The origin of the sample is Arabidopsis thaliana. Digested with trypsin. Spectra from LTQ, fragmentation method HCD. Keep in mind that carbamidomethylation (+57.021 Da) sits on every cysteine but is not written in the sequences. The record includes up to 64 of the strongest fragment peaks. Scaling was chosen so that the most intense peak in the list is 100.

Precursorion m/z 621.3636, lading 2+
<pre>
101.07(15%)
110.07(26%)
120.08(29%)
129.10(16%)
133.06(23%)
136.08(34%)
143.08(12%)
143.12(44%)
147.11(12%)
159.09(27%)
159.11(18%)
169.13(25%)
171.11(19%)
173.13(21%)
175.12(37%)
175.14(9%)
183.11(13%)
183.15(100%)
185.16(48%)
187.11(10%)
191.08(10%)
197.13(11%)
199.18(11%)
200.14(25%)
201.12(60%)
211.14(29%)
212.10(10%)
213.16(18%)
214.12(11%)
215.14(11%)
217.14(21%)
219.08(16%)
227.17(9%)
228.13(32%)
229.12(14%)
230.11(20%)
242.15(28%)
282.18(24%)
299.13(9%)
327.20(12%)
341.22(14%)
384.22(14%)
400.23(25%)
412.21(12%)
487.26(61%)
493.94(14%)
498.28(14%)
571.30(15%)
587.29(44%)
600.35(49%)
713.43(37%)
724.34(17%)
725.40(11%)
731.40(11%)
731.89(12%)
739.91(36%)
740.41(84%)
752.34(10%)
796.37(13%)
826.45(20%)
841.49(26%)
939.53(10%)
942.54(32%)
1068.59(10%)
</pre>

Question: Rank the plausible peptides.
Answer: LSVTQLLSPQR
Posterior probability: 0.99

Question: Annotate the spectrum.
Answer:
y1	175.12
y3	400.23
y4	487.26
y5	600.35
y6	713.43
y7	841.49
y8	942.54
b2	201.12
b2-18	183.11
b3-18	282.18
a2	173.13
Q immonium	101.07

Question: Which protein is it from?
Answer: Cytochrome P450 76C1 (CYP76C1, O64636), residues 137 to 147 (not unique: other genes encoding it, 2).